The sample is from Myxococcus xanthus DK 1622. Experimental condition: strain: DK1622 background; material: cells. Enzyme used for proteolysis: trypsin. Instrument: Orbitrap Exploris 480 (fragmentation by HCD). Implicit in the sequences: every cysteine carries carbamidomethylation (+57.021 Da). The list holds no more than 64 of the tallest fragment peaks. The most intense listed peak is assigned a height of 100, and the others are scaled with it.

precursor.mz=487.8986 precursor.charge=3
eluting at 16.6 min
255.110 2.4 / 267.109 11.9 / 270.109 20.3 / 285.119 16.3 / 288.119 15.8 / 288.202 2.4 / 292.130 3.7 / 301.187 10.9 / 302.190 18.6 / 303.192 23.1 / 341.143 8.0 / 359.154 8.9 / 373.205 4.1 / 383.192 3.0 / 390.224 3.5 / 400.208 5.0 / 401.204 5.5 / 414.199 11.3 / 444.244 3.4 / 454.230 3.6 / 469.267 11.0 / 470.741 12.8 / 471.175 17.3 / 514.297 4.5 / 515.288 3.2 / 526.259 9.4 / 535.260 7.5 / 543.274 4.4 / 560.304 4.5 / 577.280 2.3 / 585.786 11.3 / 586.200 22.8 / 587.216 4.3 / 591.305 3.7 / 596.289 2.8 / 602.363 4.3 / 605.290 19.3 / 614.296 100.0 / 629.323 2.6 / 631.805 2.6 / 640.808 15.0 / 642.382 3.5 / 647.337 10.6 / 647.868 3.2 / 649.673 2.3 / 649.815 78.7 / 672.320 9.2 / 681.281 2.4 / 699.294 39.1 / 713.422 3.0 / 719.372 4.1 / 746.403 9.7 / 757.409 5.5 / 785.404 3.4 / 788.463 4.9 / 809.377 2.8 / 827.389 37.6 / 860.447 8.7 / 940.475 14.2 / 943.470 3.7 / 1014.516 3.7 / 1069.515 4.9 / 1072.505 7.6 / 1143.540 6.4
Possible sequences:
* YAGTEIKLDGEEH - near certain
Modified residues: none
Molecular formula: C63H96N16O24
Share of listed intensity explained: 64%
Bond coverage: 8 of 12
Peptide ends: one end was not made by the enzyme
Order taken from the database: L8-E11, E12-H13
Peak identities: y2 = 285.119 | y6 = 699.294 | y7 = 827.389 | y7(2+) = 414.199 | y8 = 940.475 | y8(2+) = 470.741 | y9 = 1069.515 | y9(2+) = 535.260 | y10(2+) = 585.786 | y11(2+) = 614.296 | y12(2+) = 649.815 | b3 = 292.130 | y2-18 = 267.109 | y6-18 = 681.281 | y6-18(2+) = 341.143 | y7-18 = 809.377 | y9-18(2+) = 526.259 | y11-18(2+) = 605.290 | y12-18(2+) = 640.808 | internal-GTE-18 = 270.109 | internal-GTE = 288.119 | internal-AGTE = 359.154 | internal-GTEI = 401.204